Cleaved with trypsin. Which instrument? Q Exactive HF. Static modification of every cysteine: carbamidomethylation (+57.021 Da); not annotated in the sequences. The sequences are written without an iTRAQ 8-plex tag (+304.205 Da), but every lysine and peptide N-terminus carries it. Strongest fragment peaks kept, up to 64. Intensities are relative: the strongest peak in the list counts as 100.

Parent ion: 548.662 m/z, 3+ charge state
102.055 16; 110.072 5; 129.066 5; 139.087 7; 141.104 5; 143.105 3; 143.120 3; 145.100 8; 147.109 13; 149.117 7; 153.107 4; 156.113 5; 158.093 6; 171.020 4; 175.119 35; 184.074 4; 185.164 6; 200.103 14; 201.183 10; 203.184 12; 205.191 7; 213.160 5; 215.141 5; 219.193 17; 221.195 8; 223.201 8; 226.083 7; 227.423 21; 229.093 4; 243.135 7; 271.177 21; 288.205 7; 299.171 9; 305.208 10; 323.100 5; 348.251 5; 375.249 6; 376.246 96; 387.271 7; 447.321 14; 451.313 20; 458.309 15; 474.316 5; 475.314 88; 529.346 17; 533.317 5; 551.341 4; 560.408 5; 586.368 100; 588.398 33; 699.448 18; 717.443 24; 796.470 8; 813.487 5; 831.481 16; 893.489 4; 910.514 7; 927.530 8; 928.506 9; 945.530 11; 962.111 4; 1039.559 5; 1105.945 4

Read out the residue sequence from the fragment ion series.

The precursor appears at m/z 548.662 with charge 3+; its neutral mass is 1642.964 Da.

y ladder from the C-terminus, baseline water + proton = 19.018:
y1 175.119: +156.101 = R
y2 288.205: +113.086 = L/I
y3 387.271: +99.066 = V
y4 458.309: +71.038 = A
y5 529.346: +71.037 = A
y6 586.368: +57.022 = G
y7 699.448: +113.080 = L/I
y8 813.487: +114.039 = N
y9 927.530: +114.043 = N
Remaining mass between the last y ion and MH+: 716.44 = an open gap

b ions, from the N-terminus, starting at a proton (1.007):
b1 376.246: +375.239 = A with the terminal +304.21
b2 475.314: +99.068 = V
b3 588.398: +113.084 = L/I
b4 717.443: +129.045 = E
b5 831.481: +114.038 = N
b6 945.530: +114.049 = N

Matched to AVLENNLGAAVLR, 1642.967 Da calc. The masses do not tell L from I, so that choice is not read from the ladders.

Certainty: almost certain, 99%
Matched peaks: imm E at 102.06, GA internal at 129.07, y1-NH3+ at 158.09, y1+ at 175.12, VL-CO internal at 185.16, GAA internal at 200.10, VL internal at 213.16, NN internal at 229.09, LE internal at 243.14, y2-NH3+ at 271.18, y2+ at 288.21, GAAV internal at 299.17, a1+ at 348.25, b1+ at 376.25, y3+ at 387.27, a2+ at 447.32, y4+ at 458.31, b2+ at 475.31, y5+ at 529.35, a3+ at 560.41, y6+ at 586.37, b3+ at 588.40, y7+ at 699.45, b4+ at 717.44, y8-NH3+ at 796.47, y8+ at 813.49, b5+ at 831.48, y9-NH3+ at 910.51, y9+ at 927.53, b6-NH3+ at 928.51, b6+ at 945.53, y10-NH3+ at 1039.56